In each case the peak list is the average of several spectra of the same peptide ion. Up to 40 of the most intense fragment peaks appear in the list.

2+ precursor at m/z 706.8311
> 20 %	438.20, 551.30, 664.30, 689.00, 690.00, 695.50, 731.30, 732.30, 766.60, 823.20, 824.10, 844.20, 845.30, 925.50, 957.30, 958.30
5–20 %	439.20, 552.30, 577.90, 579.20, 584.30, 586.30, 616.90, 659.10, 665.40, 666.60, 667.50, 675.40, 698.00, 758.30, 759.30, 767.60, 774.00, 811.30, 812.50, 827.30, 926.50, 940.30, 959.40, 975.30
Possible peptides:
1) EETQNFLIC[+57.0215]MK, secure, 99%
Modifications: carbamidomethylation on C9 | Elemental formula: C60H97N15O20S2 | Calculated mass: 1411.6476 Da | Bond coverage: 6 of 10
Ions assigned: y3 = 438.20, b6-H2O = 731.30, y5 = 664.30, y4 = 551.30, y7 = 925.50, y9^2+ = 577.90, y6 = 811.30, y3 isotope = 439.20, y5 isotope = 665.40, parent-H2O^2+ = 698.00, b5-H2O = 584.30, y7 isotope = 926.50, y4 isotope = 552.30

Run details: The sample derives from Gallus gallus. Fragmentation | CID. Fragment m/z values are accurate only to about 0.5.